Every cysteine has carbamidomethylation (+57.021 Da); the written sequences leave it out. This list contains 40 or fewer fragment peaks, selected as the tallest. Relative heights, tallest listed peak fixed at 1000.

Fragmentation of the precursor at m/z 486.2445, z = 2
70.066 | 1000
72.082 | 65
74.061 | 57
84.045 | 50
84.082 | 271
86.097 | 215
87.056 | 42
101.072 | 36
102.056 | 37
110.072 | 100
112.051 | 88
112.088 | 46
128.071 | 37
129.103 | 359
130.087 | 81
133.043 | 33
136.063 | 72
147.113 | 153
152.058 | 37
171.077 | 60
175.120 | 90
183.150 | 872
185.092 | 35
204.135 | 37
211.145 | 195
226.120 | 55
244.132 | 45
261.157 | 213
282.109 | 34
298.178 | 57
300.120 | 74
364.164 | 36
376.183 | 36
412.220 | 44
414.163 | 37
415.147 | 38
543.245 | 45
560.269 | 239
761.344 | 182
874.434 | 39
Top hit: PISNPSDNK 99%
Mods: none
Chemical formula: C40H66N12O16
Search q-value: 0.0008
Source protein: Trans-Golgi network integral membrane protein 2 (TGOLN2, O43493)
Location: 265-273
Protein's organism: Homo sapiens
Precursor neutral mass: 970.474 Da
Residues the ladder does not order: P5-S6
Fragment matches: {"70.066": "imm P", "183.150": "a2", "129.103": "y1-H2O", "84.082": "imm K-NH3", "560.269": "y5", "86.097": "imm L/I", "261.157": "y2", "211.145": "b2", "761.344": "y7", "147.113": "y1", "130.087": "y1-NH3", "300.120": "int PSD", "298.178": "b3", "543.245": "y5-NH3", "244.132": "y2-NH3", "412.220": "b4", "87.056": "imm N", "874.434": "y8", "414.163": "int NPSD", "376.183": "y3", "185.092": "int PS", "282.109": "int PSD-H2O"}

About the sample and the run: Source organism: Homo sapiens. For digestion, trypsin was used. Fragmentation was carried out by HCD.